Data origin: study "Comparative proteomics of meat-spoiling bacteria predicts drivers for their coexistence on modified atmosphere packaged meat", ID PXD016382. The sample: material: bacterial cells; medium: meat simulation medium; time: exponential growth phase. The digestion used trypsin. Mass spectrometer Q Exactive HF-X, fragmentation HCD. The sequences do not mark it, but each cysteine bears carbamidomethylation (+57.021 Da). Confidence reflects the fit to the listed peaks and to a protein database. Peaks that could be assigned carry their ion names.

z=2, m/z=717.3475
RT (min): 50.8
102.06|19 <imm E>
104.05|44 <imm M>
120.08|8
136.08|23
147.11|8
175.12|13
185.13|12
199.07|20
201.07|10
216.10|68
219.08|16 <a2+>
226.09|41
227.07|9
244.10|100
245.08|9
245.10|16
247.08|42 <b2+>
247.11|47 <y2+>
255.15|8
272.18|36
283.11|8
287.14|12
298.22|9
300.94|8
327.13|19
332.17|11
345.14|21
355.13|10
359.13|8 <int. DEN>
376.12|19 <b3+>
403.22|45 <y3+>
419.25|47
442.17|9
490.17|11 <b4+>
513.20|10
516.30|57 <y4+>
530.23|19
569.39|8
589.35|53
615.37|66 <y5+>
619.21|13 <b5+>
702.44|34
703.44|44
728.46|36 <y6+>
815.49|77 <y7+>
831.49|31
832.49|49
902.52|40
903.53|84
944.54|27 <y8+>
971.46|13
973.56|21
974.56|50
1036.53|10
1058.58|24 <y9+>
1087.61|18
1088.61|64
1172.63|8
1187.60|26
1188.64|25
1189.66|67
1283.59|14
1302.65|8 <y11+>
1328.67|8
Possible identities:
1) MDENESLVLRPM, very strong, 99%
Formula: C59H100N16O21S2
Calculated mass: 1432.6690 Da
Mass error: +8.0 ppm
Share of listed intensity explained: 31%
Cleavages seen: 10 of 11
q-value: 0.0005
Protein's organism: Brochothrix thermosphacta
Precursor neutral mass: 1432.680 Da
Specificity: one end was not made by the enzyme